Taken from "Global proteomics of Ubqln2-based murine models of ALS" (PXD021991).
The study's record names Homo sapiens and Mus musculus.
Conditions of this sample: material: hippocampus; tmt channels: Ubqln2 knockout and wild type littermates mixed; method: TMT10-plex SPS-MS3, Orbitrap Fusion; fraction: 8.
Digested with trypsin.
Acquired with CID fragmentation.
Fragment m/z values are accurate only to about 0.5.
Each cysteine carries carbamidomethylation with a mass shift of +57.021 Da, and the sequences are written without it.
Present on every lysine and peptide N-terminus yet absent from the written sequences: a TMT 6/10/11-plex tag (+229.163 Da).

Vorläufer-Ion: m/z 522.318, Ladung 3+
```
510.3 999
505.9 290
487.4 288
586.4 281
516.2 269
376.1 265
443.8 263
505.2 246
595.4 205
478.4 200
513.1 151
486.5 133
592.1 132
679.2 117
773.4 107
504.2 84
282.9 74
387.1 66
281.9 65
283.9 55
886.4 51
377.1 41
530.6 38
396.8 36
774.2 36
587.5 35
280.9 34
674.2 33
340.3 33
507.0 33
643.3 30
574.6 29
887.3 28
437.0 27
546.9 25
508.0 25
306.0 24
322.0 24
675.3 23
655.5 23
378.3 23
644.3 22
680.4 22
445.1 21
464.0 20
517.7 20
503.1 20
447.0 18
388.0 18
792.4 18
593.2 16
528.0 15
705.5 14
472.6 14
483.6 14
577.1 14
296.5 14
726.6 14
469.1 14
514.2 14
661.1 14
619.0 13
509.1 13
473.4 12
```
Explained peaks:
mz,ion
376.1,y1
377.1,y1 isotope
387.1,b5^2+
396.8,y5^2+
443.8,b6^2+
478.4,b7-H2O^2+
487.4,b7^2+
505.2,y2
516.2,p-H2O^3+
586.4,b9-H2O^2+
592.1,y3
593.2,y3 isotope
595.4,b9^2+
679.2,y4
773.4,b5
774.2,b5 isotope
886.4,b6
887.3,b6 isotope
Ranked matches: {"LTMVVLSSEK": "very strong, 99%"}
Molecular formula: C64[13C]8H127N13[15N]2O20S
Matched intensity: 50%
Observed mass: 1563.932 Da
Order not fixed by the main ion series: L1-V5